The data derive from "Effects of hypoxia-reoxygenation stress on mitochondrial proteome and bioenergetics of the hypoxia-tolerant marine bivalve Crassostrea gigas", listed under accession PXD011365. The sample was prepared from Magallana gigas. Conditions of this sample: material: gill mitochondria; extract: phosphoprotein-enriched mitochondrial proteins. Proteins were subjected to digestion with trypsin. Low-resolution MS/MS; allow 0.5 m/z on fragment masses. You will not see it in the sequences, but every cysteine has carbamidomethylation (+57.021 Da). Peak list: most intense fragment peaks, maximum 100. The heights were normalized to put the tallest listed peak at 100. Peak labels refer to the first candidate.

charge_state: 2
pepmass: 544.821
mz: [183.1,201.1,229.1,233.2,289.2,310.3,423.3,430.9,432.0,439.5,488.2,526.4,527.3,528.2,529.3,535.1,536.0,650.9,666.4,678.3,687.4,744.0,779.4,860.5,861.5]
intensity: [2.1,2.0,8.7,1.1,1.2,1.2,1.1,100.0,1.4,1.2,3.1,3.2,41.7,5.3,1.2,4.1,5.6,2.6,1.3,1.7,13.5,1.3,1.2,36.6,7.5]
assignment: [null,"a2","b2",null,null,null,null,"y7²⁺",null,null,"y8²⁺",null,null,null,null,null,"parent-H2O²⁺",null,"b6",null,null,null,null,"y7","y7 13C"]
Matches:
  LDPNLLLYK (prob. 99%)
Chemical formula: C52H85N11O14; Share of listed intensity explained: 66%; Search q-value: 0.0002